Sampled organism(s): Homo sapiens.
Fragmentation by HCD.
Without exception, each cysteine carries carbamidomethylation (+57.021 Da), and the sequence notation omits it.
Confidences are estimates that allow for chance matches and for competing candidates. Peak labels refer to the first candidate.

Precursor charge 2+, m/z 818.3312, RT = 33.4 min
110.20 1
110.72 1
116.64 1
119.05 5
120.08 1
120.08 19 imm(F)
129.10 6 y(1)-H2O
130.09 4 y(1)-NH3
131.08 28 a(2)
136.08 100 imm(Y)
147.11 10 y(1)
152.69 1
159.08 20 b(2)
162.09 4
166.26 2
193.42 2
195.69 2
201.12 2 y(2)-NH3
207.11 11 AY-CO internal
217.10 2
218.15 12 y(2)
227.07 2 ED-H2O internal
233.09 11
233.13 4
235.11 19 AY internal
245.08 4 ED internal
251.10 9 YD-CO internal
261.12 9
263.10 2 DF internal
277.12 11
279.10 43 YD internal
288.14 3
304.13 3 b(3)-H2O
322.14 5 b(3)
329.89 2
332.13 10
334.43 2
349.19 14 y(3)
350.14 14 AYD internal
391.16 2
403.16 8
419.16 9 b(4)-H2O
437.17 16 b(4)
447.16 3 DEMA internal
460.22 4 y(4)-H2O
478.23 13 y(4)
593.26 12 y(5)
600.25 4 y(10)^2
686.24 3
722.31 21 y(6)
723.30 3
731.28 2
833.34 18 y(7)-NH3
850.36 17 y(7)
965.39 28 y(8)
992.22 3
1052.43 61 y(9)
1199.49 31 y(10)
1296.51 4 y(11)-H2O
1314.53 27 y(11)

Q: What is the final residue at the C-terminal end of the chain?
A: K (lysine).

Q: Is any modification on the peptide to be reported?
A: No modifications to list.

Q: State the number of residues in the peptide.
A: Residue count: 14.

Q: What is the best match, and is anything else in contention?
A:
* SAYDFSDQEDEMAK (almost certain)

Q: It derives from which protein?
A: Cathepsin O (CTSO, P43234), residues 220 to 233.

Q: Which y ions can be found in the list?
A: y1, y2, y3, y4, y5, y6, y7, y8, y9, y10 and y11.